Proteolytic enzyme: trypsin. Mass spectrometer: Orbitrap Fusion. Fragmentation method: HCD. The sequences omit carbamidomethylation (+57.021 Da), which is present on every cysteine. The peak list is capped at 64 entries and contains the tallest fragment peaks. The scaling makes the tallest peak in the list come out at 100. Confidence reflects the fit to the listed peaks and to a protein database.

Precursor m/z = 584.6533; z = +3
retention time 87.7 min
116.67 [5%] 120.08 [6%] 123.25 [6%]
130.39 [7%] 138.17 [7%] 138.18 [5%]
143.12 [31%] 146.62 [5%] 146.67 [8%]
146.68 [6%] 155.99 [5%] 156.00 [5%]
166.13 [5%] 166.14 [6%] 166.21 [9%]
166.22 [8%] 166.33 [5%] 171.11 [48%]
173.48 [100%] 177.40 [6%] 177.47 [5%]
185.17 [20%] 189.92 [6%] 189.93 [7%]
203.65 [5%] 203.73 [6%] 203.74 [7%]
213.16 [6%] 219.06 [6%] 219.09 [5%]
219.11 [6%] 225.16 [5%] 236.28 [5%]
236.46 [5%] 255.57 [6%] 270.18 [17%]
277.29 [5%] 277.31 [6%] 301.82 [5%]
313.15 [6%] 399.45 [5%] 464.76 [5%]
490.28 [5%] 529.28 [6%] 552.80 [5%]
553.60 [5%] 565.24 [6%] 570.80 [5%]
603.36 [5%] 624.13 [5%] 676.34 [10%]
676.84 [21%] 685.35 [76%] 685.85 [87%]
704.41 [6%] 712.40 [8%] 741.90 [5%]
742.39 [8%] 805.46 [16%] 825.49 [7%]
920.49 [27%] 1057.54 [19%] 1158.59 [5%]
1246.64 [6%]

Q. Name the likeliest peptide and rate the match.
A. VAVIPNTHDTTLFAPR
Reliability: 99%

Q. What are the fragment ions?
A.
- immonium F, 120.08
- a2, 143.12
- b2, 171.11
- b3, 270.18
- int PNT, 313.15
- y4, 490.28
- y9++, 529.28
- int PNTHD, 565.24
- y10-H2O++, 570.80
- y5, 603.36
- y12-H2O++, 676.34
- y12-NH3++, 676.84
- y12++, 685.35
- y12++ 13C, 685.85
- y6, 704.41
- y13++, 741.90
- y13++ 13C, 742.39
- y7, 805.46
- y8, 920.49
- y9, 1057.54
- y10, 1158.59

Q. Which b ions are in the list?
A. b2 and b3.

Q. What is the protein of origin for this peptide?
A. Glycosyl transferase, group 1 family protein (DVUA0072, Q72WL7), residues 210 to 225.

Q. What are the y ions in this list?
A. y4, y5, y6, y7, y8, y9, y10, y12 and y13.